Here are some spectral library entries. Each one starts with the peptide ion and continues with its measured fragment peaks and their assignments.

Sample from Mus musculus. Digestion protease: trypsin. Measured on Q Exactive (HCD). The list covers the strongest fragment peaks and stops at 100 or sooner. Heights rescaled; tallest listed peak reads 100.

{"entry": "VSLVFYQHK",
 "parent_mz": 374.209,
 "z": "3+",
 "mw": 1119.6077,
 "mz": [101.071,110.072,115.087,116.017,116.071,120.081,129.066,129.102,130.086,133.043,136.076,141.102,143.118,147.113,156.077,156.113,158.092,159.113,167.082,173.129,175.119,185.165,186.124,187.108,191.118,199.181,201.123,204.134,212.103,213.159,219.113,219.149,223.613,229.129,233.164,243.131,247.143,249.098,251.642,261.158,266.123,266.161,269.047,271.176,272.069,273.674,274.188,274.636,280.113,282.180,284.171,286.010,287.008,287.057,288.007,288.203,288.634,289.096,297.147,300.194,308.106,308.666,311.141,314.182,331.174,331.215,332.201,353.689,356.071,358.068,359.163,361.684,370.247,387.271,394.219,395.202,411.221,412.231,416.267,429.186,436.164,445.186,457.184,474.212,500.355,529.346,536.278,548.260,575.294,576.260,593.286,594.264,603.268,604.257,621.282,647.424,650.324,704.349,722.360,821.430],
 "height": [4,13,3,4,3,100,4,23,4,5,10,3,8,8,4,7,8,14,3,70,57,29,9,5,15,3,37,3,4,10,3,9,4,2,10,3,3,3,3,3,7,12,7,14,4,2,18,6,4,5,19,4,5,2,7,40,7,4,31,6,3,2,3,3,7,4,3,7,10,20,3,7,4,85,5,7,5,5,7,3,3,3,5,9,42,17,3,5,17,3,4,3,3,7,6,4,11,3,31,18],
 "assignment": ["immonium Q","immonium H","","","","immonium F","","y1-H2O","y1-NH3","","immonium Y","","","y1","","","","a2","","","","","","b2","","","","","","","","","","","","","","","","","","y2-H2O","","","","","","","","b3-H2O","y2","","","","","","","","","b3","","","","","","","","","","","","y5++","","","y3-H2O","y3-NH3","y6++","y3","","int YQH","","","","","","","","","y4","int FYQH","","","","","","","","","y5","y6"]}
How sure: confident, 99%

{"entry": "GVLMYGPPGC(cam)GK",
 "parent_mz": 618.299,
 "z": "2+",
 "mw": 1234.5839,
 "mz": [101.017,101.071,104.053,110.072,120.081,127.087,129.102,130.087,136.076,145.097,147.113,157.097,169.133,173.092,175.120,185.166,186.124,187.144,199.180,213.160,214.118,215.139,217.137,225.159,230.077,232.140,233.128,234.145,245.132,246.181,248.085,249.160,267.115,270.181,276.080,278.076,291.166,327.203,358.135,388.223,389.164,390.235,412.182,429.210,440.175,457.204,460.240,487.196,504.277,518.238,539.247,545.251,554.303,556.272,615.290,669.352,672.312,690.343,729.348,730.337,747.362,777.393,829.417,835.374,846.430,931.529,959.513,966.414,1062.558],
 "height": [5,2,3,2,4,2,9,3,4,5,4,3,2,4,2,2,4,2,1,1,2,1,3,2,1,1,1,2,2,1,44,1,1,9,100,2,8,1,1,1,23,4,1,1,2,2,2,1,5,2,1,1,2,1,9,1,9,2,1,1,22,1,1,7,19,1,9,3,1],
 "assignment": ["","","immonium M","","","","a2","y1-NH3","immonium Y","","y1","b2","","","","","y2-H2O","","","","","","","","","","","","","","","","","b3","","","","","","","","","","","","","","","","y5","","","","","y6","","y7","","","","","","","y8","","","","y9",""]}
How sure: confident, 99%

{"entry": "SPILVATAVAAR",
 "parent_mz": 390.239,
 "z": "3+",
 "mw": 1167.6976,
 "mz": [110.072,114.066,115.087,116.070,120.081,123.080,129.102,130.065,140.082,143.082,143.118,145.097,155.081,157.097,158.092,159.091,169.086,169.133,171.113,173.092,173.128,175.119,183.149,185.092,185.165,198.127,199.181,201.123,207.113,208.635,211.145,213.160,223.156,226.118,227.175,229.129,242.149,246.156,251.150,255.145,269.642,272.171,277.962,278.155,280.164,282.155,283.139,284.139,285.135,286.661,298.176,300.166,310.710,312.186,317.193,321.190,324.227,332.704,334.696,337.164,354.155,354.225,355.068,355.223,368.227,372.061,372.166,376.193,383.265,385.256,398.214,399.235,411.260,411.730,412.225,416.261,423.294,457.254,472.288,475.265,482.340,485.251,487.298,492.313,510.328,538.273,555.297,563.356,566.271,572.315,577.367,581.369,583.296,585.370,588.344,641.371,659.378,664.401,685.398,740.439],
 "height": [16,3,9,4,8,3,10,9,3,3,15,8,7,13,12,3,9,3,8,5,10,53,14,6,5,3,8,4,5,7,10,4,7,5,6,9,3,25,8,18,5,27,4,4,3,6,4,15,8,5,23,9,9,3,100,3,12,5,6,3,9,5,3,3,3,6,23,7,4,7,3,3,27,5,7,62,6,4,69,3,3,7,39,3,22,3,3,3,3,47,3,9,11,6,9,6,3,11,15,7],
 "assignment": ["","","int AA-CO","","","","","","","int AA","int VA-CO","int AT-CO","int AT-H2O","a2","y1-NH3","","","","int VA","int AT","","y1","int PI-CO","b2","int LV-CO","","int IL-CO","","","y4++","int PI","int LV","","","int IL","y2-NH3","int AVA","y2","","","","","","","b3-H2O","","","","","","b3","y3-NH3","","","y3","y7-H2O++","int PIL","","","","","","","","","","","","a4","","","y4-NH3","b4","","","y4","int PILV","","","","","","y5","b5-H2O","b5","","","b6-H2O","","","","b6","","","y6","y7-H2O","y7","b7-H2O","","y8-H2O"]}
How sure: confident, 99%